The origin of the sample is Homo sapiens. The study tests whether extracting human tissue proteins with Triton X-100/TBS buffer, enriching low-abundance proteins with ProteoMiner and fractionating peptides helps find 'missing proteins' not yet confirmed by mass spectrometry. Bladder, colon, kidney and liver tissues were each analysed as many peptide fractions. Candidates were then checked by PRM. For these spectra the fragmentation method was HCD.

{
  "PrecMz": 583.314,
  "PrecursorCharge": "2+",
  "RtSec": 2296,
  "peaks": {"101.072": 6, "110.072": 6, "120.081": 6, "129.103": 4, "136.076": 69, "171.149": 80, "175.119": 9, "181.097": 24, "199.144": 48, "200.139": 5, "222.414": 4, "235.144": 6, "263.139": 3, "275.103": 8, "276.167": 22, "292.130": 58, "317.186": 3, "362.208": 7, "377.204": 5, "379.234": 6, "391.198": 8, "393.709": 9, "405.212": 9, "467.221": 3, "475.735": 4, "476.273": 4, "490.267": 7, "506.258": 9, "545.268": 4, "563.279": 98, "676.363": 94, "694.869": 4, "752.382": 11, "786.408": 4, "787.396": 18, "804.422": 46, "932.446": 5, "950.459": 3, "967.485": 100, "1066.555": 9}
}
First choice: VVYQIGTETR
Estimated confidence: 99%
Modifications: none; Chemical formula: C51H84N14O17; Explained intensity: 88%; Cleavages seen: 9 of 9; From protein: Prenylcysteine oxidase 1 (PCYOX1, Q9UHG3); Position in protein: 295-304; Neutral mass: 1164.613 Da
Ion assignments: y1 at 175.12, y2 at 276.17, y3 at 405.21, y4 at 506.26, y5 at 563.28, y6 at 676.36, y7 at 804.42, y8 at 967.49, y9 at 1066.56, b2 at 199.14, b3 at 362.21, b4 at 490.27, y5-H2O at 545.27, y7-H2O at 786.41, y7-NH3 at 787.40, y7-H2O^2 at 393.71, y8-NH3 at 950.46, y8-NH3^2 at 475.74, a2 at 171.15, internal VY-CO at 235.14, internal VY at 263.14, internal YQ at 292.13, internal VYQ at 391.20, imm Q at 101.07, imm Y at 136.08